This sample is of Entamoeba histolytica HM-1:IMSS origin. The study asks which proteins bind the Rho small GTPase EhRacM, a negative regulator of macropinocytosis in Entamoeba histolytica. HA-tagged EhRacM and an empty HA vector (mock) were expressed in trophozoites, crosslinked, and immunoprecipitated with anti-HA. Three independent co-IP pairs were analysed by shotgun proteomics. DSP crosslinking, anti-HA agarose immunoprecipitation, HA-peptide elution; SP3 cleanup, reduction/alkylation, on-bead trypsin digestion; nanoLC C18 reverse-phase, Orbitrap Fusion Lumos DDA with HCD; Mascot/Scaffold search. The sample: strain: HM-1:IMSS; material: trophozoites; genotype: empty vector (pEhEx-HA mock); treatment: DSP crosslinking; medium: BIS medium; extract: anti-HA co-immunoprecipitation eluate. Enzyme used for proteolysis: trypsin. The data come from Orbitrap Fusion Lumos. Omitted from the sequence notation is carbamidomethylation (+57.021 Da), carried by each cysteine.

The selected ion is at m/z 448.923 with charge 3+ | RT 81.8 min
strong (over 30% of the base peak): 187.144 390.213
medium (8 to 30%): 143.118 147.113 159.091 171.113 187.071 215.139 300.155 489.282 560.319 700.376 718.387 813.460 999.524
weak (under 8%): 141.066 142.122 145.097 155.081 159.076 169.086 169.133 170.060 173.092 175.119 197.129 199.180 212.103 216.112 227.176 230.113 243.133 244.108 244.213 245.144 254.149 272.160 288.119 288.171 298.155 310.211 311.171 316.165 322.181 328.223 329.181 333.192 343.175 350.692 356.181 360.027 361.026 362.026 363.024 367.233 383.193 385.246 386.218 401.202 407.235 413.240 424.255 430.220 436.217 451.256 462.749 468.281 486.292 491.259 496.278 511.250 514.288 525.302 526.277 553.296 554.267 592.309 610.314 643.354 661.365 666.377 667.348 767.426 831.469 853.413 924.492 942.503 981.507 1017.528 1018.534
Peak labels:
  147.113 y1 +K
  333.192 y2 +W
  390.213 y3 +G
  489.282 y4 +V
  245.144 y4²⁺
  560.319 y5 +A
  661.365 y6 +T
  718.387 y7 +G
  831.469 y8 +L
  1017.528 y10 +GE
  215.139 b2 +TL
  328.223 b3 +L
  385.246 b4 +G
  514.288 b5 +E
  316.165 y2-NH3
  643.354 y6-H2O
  322.181 y6-H2O²⁺
  700.376 y7-H2O
  350.692 y7-H2O²⁺
  813.460 y8-H2O
  407.235 y8-H2O²⁺
  942.503 y9-H2O
  999.524 y10-H2O
  197.129 b2-H2O
  310.211 b3-H2O
  367.233 b4-H2O
  496.278 b5-H2O
  666.377 b7-H2O
  767.426 b8-H2O
  187.144 a2
  486.292 a5
  141.066 int GT-H2O
  143.118 int LG-CO
  145.097 int TA-CO
  155.081 int TA-H2O
  159.076 int GT
  171.113 int LG
  173.092 int TA
  187.071 int GE
  199.180 int LL-CO
  212.103 int GTA-H2O
  216.112 int GW-CO
  227.176 int LL
  230.113 int GTA
  243.133 int EL
  244.108 int GW
  254.149 int LGT-H2O
  272.160 int LGT
  300.155 int LGE
  329.181 int GTAV
  343.175 int VGW
  401.202 int ELGT
  413.240 int LLGE
  159.091 Imm-W
  1018.534 y10 iso1
Candidate sequences:
1. TLLGELGTAVGWK (very strong, 99%)
Mods: none; Theoretical neutral mass: 1343.7449 Da; Explained intensity: 87%; Backbone bonds with an ion: 11 of 12; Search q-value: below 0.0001; Neutral mass: 1343.747 Da